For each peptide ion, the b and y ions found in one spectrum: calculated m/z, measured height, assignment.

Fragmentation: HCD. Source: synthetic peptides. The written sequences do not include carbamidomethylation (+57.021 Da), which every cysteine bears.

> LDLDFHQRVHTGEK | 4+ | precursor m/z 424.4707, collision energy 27
147.113	11	y1
217.616	1	y4^2
229.118	32	b2
276.155	1	y2
276.156	1	y7^3
286.145	1	y5^2
333.177	4	y3
335.680	1	y6^2
342.202	1	b3
364.528	7	y9^3
413.551	25	y10^3
413.730	4	y7^2
434.225	8	y4
451.893	21	y11^3
457.229	2	b4
477.759	20	y8^2
489.588	63	y12^3
516.923	2	b13^3
527.930	100	y13^3
546.289	28	y9^2
571.283	4	y5
619.823	33	y10^2
670.352	3	y6
677.337	79	y11^2
733.879	1	y12^2
826.453	1	y7
954.512	1	y8

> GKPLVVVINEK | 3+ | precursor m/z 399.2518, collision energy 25
147.113	8	y1
186.124	7	b2
248.168	2	b5^2
252.145	4	y4^2
276.155	11	y2
297.702	3	b6^2
301.679	9	y5^2
347.237	1	b7^2
351.213	4	y6^2
390.198	41	y3
396.261	32	b4
495.329	75	b5
503.282	94	y4
505.816	1	y9^2
594.397	37	b6
602.351	100	y5
693.466	5	b7
701.419	33	y6
800.488	2	y7

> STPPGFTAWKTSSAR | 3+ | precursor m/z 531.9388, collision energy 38
175.119	19	y1
189.087	20	b2
246.156	2	y2
286.140	1	b3
325.185	5	y6^2
333.188	9	y3
418.225	4	y7^2
420.220	32	y4
453.743	3	y8^2
504.267	11	y9^2
521.268	100	y5
577.801	8	y10^2
606.312	18	y11^2
649.363	54	y6
654.838	58	y12^2
703.365	27	y13^2
835.442	44	y7
906.479	29	y8
1007.527	22	y9
1154.595	5	y10
1211.617	15	y11
1308.670	9	y12

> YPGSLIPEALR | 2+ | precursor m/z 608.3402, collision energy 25
175.119	3	y1
261.123	14	b2
293.171	1	y5^2
318.145	5	b3
359.240	3	y3
405.177	9	b4
518.261	11	b5
526.809	100	y10^2
585.336	90	y5
631.345	22	b6
698.420	28	y6
811.504	17	y7
857.440	1	b8
898.536	10	y8
955.557	40	y9
1041.562	2	b10
1052.610	5	y10

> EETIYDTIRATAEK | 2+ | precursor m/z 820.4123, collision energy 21
147.113	31	y1
259.092	10	b2
276.155	16	y2
347.193	16	y3
360.140	33	b3
473.224	10	b4
675.378	11	y6
691.370	100	y12^2
751.314	37	b6
755.891	49	y13^2
889.510	59	y8
1004.537	47	y9
1167.600	85	y10
1293.632	12	b11
1493.712	15	b13

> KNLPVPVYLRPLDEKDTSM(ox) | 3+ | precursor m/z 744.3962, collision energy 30
166.053	84	y1
243.145	17	b2
253.085	17	y2
356.229	36	b3
552.350	9	b5
660.827	4	y11^2
726.297	9	y6
840.419	100	y14^2
889.953	8	y15^2
938.480	64	y16^2
995.022	10	y17^2
1051.461	7	y9
1052.043	7	y18^2
1207.562	6	y10

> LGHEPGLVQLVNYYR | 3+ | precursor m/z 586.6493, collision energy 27
171.113	1	b2
175.119	6	y1
296.148	1	b6^2
308.172	3	b3
338.182	10	y2
352.690	9	b7^2
357.682	7	y5^2
402.224	22	b8^2
414.224	5	y6^2
437.214	14	b4
466.253	67	b9^2
478.253	8	y7^2
501.246	18	y3
522.795	27	b10^2
527.788	3	y8^2
534.267	2	b5
572.330	3	b11^2
591.289	12	b6
615.289	100	y4
629.351	2	b12^2
661.367	2	y11^2
704.373	75	b7
710.883	2	b13^2
714.357	99	y5
794.418	1	y13^2
803.441	45	b8
822.928	1	y14^2
827.441	68	y6
931.500	34	b9
955.500	43	y7
1044.584	10	b10
1054.568	2	y8
1143.652	1	b11

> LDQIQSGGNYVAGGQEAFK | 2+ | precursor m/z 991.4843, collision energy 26
147.113	10	y1
294.181	19	y2
357.177	100	b3
365.218	13	y3
470.261	32	b4
494.261	11	y4
598.320	26	b5
679.341	9	y6
685.352	15	b6
736.362	65	y7
742.373	4	b7
756.857	4	y15^2
807.400	81	y8
813.400	5	y16^2
877.429	20	y17^2
906.468	43	y9
913.437	5	b9
1069.531	24	y10
1076.501	12	b10
1175.569	15	b11
1183.574	10	y11
1240.596	42	y12
1246.606	7	b12
1297.617	43	y13
1384.649	73	y14
1512.708	29	y15
1625.792	5	y16

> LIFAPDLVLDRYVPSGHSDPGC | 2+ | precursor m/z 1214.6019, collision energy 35
179.048	24	y1
227.175	100	b2
236.070	23	y2
333.123	69	y3
374.244	33	b3
445.281	7	b4
448.150	9	y4
672.241	8	y6
729.262	3	y7
913.347	16	y9
1253.725	6	b11
1331.580	7	y12
1416.789	4	b12
1515.857	4	b13

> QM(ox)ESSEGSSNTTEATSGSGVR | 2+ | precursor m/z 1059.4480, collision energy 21
175.119	27	y1
276.101	24	b2
331.209	35	y3
405.144	14	b3
418.241	13	y4
475.262	46	y5
492.176	12	b4
562.294	80	y6
663.342	71	y7
708.250	34	b6
734.379	100	y8
813.864	13	y17^2
852.304	10	b8
857.380	17	y18^2
863.422	56	y9
921.901	17	y19^2
964.469	55	y10
1053.379	22	b10
1065.517	42	y11
1154.427	11	b11
1179.560	27	y12
1266.592	54	y13
1353.624	28	y14
1384.517	23	b13
1410.646	84	y15
1455.554	10	b14
1556.602	14	b15
1626.720	20	y17
1713.752	18	y18